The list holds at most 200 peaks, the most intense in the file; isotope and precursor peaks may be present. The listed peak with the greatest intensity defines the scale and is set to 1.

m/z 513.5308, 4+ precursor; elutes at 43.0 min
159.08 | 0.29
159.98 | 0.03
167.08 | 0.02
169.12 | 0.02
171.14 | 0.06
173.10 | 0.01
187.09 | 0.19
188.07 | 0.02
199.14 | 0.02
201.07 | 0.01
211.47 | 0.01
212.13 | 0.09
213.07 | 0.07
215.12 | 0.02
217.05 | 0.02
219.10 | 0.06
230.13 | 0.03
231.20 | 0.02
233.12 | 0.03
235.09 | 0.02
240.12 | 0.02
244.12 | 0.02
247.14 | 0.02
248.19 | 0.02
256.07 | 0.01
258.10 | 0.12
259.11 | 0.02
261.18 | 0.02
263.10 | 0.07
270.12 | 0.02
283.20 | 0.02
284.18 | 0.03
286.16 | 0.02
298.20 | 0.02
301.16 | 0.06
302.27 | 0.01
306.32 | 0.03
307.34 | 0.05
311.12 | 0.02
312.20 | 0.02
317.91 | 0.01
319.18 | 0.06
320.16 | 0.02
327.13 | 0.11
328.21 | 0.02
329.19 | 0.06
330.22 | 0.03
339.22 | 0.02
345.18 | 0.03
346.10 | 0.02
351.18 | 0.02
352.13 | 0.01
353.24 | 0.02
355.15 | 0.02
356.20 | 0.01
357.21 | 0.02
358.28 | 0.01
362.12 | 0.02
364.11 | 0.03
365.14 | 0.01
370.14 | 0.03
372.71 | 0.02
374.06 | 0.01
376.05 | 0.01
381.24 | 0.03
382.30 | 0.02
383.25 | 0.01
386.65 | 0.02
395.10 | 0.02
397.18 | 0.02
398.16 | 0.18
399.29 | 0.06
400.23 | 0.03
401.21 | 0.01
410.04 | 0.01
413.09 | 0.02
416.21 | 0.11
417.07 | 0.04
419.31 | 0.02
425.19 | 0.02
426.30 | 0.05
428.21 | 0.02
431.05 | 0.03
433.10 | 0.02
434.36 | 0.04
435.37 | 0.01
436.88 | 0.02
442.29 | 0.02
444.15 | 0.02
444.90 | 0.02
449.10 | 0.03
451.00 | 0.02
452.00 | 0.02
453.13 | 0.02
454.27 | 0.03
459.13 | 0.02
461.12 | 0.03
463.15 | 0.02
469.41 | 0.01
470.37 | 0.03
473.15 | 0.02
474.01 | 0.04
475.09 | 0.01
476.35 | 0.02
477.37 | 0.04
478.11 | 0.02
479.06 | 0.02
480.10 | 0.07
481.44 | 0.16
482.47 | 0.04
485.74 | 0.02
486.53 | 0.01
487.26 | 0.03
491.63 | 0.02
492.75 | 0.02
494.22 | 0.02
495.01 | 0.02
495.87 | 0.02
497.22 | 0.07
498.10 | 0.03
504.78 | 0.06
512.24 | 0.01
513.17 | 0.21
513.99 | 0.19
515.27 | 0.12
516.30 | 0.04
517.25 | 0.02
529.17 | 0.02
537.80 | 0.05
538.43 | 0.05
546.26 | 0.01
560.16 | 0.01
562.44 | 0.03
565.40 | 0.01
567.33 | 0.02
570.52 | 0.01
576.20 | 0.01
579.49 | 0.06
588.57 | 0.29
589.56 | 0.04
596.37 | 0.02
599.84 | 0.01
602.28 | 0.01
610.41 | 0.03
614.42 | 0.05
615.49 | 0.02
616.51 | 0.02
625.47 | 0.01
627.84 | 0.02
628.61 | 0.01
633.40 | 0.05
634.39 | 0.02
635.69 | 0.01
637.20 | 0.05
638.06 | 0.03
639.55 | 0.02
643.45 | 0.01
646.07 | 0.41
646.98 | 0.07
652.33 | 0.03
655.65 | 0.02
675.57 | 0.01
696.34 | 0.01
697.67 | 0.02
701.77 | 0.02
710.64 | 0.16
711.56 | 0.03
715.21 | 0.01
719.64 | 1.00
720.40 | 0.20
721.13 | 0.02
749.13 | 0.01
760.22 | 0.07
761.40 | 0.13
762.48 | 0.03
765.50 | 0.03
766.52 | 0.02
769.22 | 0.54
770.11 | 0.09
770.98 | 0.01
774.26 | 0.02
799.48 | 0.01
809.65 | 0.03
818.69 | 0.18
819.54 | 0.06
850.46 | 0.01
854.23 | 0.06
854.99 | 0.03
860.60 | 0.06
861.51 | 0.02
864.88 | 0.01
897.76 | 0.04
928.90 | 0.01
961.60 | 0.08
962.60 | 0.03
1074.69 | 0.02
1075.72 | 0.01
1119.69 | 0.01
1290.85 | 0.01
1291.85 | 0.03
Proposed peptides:
1. DAASAVVFDTLTVKAKDATK 0.99
Modified residues: none; Calculated mass: 2050.0946 Da; Mass error: -0.3 ppm; Share of listed intensity explained: 47%; Cleavages seen: 12 of 19; Protein's organism: Ruminiclostridium cellulolyticum; Measured neutral mass: 2050.094 Da
Interpreted peaks: 159.08 a2; 169.12 b2-H2O; 187.09 b2; 240.12 b3-H2O; 258.10 b3; 301.16 y3-H2O; 319.18 y3; 327.13 b4-H2O; 345.18 b4; 398.16 b5-H2O; 399.29 b5-H2O+i; 416.21 b5; 417.07 b5+i; 481.44 y9²⁺; 497.22 b6-H2O; 498.10 b6-H2O+i; 562.44 y5; 588.57 y11²⁺; 614.42 b7; 615.49 b7+i; 633.40 y6; 634.39 y6+i; 646.07 y12²⁺ or b13²⁺; 719.64 y13²⁺; 761.40 b8 or y7; 769.22 y14²⁺; 818.69 y15²⁺; 860.60 y8; 861.51 y8+i; 961.60 y9; 962.60 y9+i

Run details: Cell pellets lysed in SDS/DTT buffer at 60 °C, TCA/acetone precipitation, filter-aided sample preparation with Trypsin/LysC digestion; 2D-LC-MS/MS, label-free, on an Orbitrap instrument. Recorded for this sample: organism: Ruminiclostridium cellulolyticum + Desulfovibrio vulgaris + Methanospirillum hungatei + Methanosaeta concilii; strain: H10 + Hildenborough + JF-1 + GP6; material: cells (quad-culture cell pellet); medium: modified VM medium with 10 g/L cellulose. The digesting enzyme was trypsin. Tandem mass spectra were obtained on LTQ Orbitrap Elite by means of HCD fragmentation. Low-resolution MS/MS; allow 0.5 m/z on fragment masses.